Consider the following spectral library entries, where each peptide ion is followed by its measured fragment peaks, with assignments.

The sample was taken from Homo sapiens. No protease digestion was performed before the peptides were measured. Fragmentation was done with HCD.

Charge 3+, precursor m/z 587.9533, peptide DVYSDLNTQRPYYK
picco 187.108: 1000 <a2>
picco 136.076: 457 <Imm-Y>
picco 774.378: 450 <y12(2+)>
picco 692.847: 347 <y11(2+)>
picco 570.372: 265
picco 578.871: 254
picco 569.858: 209
picco 578.373: 180
picco 215.103: 155 <b2>
picco 1069.540: 154 <y8>
picco 649.329: 126 <y10(2+)>
picco 955.496: 102 <y7>
picco 366.129: 97 <int. YSD>
picco 591.816: 92 <y9(2+)>
picco 129.102: 88 <y1-18>
picco 223.108: 79 <int. YS-28>
picco 310.176: 75 <y2>
picco 147.113: 73 <y1>
picco 765.868: 68 <y12-17(2+)>
picco 1238.587: 68
picco 854.453: 62 <y6>
picco 726.398: 56 <y5>
picco 127.087: 50
picco 978.471: 47
picco 142.086: 47
picco 348.122: 47 <int. YSD-18>
picco 201.123: 44 <int. DL-28>
picco 178.266: 42
picco 1052.528: 42 <y8-17>
picco 1384.685: 41 <y11>
picco 1401.655: 41
picco 1297.662: 41 <y10>
picco 535.278: 38 <y8(2+)>
picco 1182.632: 36 <y9>
picco 947.508: 36
picco 527.337: 35
picco 569.359: 35
picco 676.356: 34
picco 765.379: 34 <y12-18(2+)>
picco 571.295: 33
picco 684.343: 30 <y11-17(2+)>
picco 1075.520: 29
picco 503.309: 28
picco 451.222: 28
picco 526.766: 25 <y8-17(2+)>
picco 130.086: 24 <y1-17>
picco 979.460: 24
picco 171.113: 23
picco 756.859: 23
picco 251.104: 22 <int. YS>
picco 904.474: 22
picco 837.434: 22 <y6-17>
picco 650.340: 22
picco 187.128: 22
picco 229.119: 22 <int. DL>
picco 563.293: 20
picco 120.081: 20
picco 261.124: 20 <int. PY>
picco 159.113: 20
picco 1076.537: 20
picco 762.413: 20
picco 1210.601: 20
picco 675.355: 19
picco 485.311: 19
How sure: almost certain, 99%

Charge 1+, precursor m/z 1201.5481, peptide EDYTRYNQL
picco 957.479: 1000 <y7>
picco 1088.464: 646
picco 1183.537: 326 <p-18>
picco 1184.522: 133 <p-17>
picco 133.501: 130
picco 844.395: 127
picco 1072.507: 123 <y8>
picco 665.289: 120 <b5>
picco 1070.451: 104 <b8>
picco 1157.526: 91
picco 648.262: 81 <b5-17>
picco 491.177: 78 <b4-18>
picco 404.193: 77
picco 241.130: 74
picco 136.076: 73 <Imm-Y>
picco 676.343: 69 <y5-17>
picco 1042.457: 67 <a8>
picco 942.393: 65 <b7>
picco 133.514: 61
picco 408.141: 55 <b3>
picco 245.077: 46 <b2>
picco 811.327: 45 <b6-17>
picco 630.252: 45
picco 800.356: 39 <a6>
picco 845.380: 39
picco 794.422: 38 <y6>
picco 913.455: 38
picco 783.330: 38
picco 1055.479: 37 <y8-17>
picco 693.370: 37 <y5>
picco 390.131: 35
picco 473.162: 35
picco 509.187: 34 <b4>
picco 362.135: 31
picco 828.355: 31 <b6>
picco 925.365: 30 <b7-17>
picco 959.414: 29
picco 637.293: 26 <a5>
picco 960.406: 26
picco 793.320: 25
picco 243.108: 24 <int. NQ>
picco 421.220: 23 <int. YTR>
picco 914.410: 22
picco 1053.428: 22 <b8-17>
picco 242.151: 22 <y2-18>
picco 265.118: 21 <int. YT>
picco 940.454: 21 <y7-17>
picco 786.335: 21
picco 406.171: 21 <int. YNQ>
picco 260.161: 20 <y2>
picco 659.312: 20
picco 1122.509: 19
picco 612.248: 19
picco 1139.512: 19
picco 768.324: 18
picco 463.183: 18
picco 374.205: 18 <y3>
picco 278.113: 18 <int. YN>
picco 1044.442: 18
picco 339.167: 17
picco 537.266: 17 <y4>
picco 357.175: 17
picco 939.470: 17 <y7-18>
picco 519.218: 17
How sure: almost certain, 99%